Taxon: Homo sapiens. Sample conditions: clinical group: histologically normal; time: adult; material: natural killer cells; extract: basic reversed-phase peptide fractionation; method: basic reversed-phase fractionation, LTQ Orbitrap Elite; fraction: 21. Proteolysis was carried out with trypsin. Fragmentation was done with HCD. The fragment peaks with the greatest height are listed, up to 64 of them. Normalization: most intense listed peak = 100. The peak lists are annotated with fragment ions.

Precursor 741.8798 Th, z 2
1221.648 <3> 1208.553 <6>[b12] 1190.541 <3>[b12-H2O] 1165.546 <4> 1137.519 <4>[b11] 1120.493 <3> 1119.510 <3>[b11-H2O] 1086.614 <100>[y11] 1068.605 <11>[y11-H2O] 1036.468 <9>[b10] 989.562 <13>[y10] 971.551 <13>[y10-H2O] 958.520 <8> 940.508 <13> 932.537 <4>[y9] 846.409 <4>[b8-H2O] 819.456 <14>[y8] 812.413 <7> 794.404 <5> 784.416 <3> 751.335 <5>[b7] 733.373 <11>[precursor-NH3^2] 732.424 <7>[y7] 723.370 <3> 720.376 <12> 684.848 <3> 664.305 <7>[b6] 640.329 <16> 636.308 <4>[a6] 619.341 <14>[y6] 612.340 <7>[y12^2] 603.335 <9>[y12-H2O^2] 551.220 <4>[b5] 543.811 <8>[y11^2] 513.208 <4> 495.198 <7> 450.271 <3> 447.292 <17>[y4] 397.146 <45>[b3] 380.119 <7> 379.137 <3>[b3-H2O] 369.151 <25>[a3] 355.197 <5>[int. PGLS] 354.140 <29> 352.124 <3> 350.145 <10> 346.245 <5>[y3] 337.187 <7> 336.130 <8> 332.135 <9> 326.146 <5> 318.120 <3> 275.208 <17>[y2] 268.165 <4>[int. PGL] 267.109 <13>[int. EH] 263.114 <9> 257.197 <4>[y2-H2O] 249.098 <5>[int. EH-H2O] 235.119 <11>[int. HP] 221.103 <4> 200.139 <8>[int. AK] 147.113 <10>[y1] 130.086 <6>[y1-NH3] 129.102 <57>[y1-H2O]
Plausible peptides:
1. (carb)-SEHPGLSIGDTAKK (high, 99%)
Modifications: carbamylation on the N-terminus
Calculated mass: 1481.7474 Da
Error: -1.6 ppm
Measured neutral mass: 1481.745 Da
Order not fixed by the main ion series: S1-E2, G9-D10